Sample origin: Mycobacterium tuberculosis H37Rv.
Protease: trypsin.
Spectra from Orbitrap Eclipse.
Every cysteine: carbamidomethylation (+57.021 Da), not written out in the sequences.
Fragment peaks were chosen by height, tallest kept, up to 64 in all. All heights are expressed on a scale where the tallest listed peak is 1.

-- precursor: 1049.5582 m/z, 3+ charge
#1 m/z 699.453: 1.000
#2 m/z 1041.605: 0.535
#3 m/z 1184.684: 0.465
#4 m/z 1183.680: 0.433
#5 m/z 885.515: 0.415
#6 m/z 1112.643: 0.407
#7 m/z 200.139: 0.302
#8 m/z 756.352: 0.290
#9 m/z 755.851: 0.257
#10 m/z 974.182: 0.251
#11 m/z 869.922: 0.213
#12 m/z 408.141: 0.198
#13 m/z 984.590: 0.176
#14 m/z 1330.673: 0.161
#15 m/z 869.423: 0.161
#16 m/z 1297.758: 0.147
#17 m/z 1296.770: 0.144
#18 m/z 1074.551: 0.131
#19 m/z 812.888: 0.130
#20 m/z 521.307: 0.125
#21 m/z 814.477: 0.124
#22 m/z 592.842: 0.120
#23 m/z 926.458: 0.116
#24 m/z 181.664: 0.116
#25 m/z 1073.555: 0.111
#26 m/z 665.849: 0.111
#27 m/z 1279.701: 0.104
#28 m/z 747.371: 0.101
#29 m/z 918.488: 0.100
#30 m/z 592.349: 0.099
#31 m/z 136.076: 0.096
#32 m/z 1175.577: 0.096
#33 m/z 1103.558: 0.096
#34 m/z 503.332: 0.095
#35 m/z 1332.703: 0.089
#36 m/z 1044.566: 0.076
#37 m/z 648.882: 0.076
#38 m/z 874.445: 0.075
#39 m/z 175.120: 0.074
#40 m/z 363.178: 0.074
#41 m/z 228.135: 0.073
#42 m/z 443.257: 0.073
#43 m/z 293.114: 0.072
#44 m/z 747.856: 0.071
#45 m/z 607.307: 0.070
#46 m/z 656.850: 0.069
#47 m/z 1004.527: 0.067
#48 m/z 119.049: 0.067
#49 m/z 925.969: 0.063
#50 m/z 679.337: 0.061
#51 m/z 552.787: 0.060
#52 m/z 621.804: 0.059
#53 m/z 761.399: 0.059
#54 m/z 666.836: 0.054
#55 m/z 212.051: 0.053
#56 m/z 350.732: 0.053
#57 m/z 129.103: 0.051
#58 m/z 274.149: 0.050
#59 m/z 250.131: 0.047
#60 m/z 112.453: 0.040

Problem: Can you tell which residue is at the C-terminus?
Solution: Arginine [R].

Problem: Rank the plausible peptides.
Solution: NLPAGHGLNAQTGVYEDLLAAGVADPVKVTR
Confidence: 99%

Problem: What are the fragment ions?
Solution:
136.076	immonium Y
175.120	y1
200.139	a2
228.135	b2
293.114	internal YE
363.178	internal PAGH
408.141	internal YED
443.257	y8^2+
503.332	y4
521.307	y10^2+
592.349	y12^2+
607.307	b13-H2O^2+
648.882	y13^2+
656.850	b14-H2O^2+
665.849	b14^2+
699.453	y6
747.371	b15^2+
814.477	y7
869.423	b17^2+
869.922	b17^2+ isotope
874.445	b9
885.515	y8
925.969	b18^2+
984.590	y9
1041.605	y10
1073.555	b11
1074.551	b11 isotope
1112.643	y11
1183.680	y12
1184.684	y12 isotope
1296.770	y13
1330.673	b14